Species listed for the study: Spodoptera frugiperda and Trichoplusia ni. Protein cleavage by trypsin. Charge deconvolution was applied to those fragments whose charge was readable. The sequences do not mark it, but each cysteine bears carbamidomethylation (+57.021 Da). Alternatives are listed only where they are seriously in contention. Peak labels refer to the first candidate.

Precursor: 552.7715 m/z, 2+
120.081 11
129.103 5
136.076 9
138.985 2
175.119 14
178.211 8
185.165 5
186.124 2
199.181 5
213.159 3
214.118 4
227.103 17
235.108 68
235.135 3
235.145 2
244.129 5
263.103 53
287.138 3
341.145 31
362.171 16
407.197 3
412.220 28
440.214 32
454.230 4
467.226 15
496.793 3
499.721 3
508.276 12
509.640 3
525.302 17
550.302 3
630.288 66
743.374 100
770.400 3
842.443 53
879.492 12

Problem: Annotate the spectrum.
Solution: y1 +R 175.119; y3 +YE 467.226; y4 +Y 630.288; y5 +I 743.374; y6 +V 842.443; b2 +DF 263.103; b3 +V 362.171; y2-NH3 287.138; a2 235.108; internal VI-CO 185.165; internal VI 213.159; F immonium 120.081; Y immonium 136.076

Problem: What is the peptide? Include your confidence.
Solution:
  DFVIYYER (very strong)

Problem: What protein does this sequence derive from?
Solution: LOW QUALITY PROTEIN: importin-5-like (LOC113492859, A0A7E5VDK5, Trichoplusia ni), residues 536 to 543 (shared; other genes: 1).

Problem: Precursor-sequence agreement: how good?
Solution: The error is -0.3 ppm relative to the theoretical m/z of 552.7717.

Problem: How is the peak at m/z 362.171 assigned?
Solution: m/z 362.171 corresponds to b3, i.e. the first 3 residues (DFV), charge 1+.